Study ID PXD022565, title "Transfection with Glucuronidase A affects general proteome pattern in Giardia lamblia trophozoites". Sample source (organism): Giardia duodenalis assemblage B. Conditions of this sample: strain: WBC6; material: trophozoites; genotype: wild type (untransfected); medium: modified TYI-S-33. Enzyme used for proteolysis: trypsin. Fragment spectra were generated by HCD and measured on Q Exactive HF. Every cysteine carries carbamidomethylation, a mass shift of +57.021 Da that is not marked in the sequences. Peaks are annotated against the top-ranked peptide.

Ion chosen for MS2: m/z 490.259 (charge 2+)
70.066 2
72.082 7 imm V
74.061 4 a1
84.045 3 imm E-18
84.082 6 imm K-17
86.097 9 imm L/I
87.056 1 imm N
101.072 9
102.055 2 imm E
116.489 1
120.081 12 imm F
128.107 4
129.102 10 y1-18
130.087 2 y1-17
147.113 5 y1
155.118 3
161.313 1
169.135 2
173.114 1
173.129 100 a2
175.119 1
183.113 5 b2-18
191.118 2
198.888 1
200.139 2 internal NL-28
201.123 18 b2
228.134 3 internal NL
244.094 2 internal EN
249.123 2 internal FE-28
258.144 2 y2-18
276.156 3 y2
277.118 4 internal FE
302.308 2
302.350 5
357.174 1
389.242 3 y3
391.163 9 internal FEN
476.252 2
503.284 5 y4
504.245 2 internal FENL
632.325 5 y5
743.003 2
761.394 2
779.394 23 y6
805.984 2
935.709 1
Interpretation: TVFENLEK
Confidence: 99%
Mods: none
Molecular formula: C44H70N10O15
Matched intensity: 85%
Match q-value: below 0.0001
Order taken from the database: T1-V2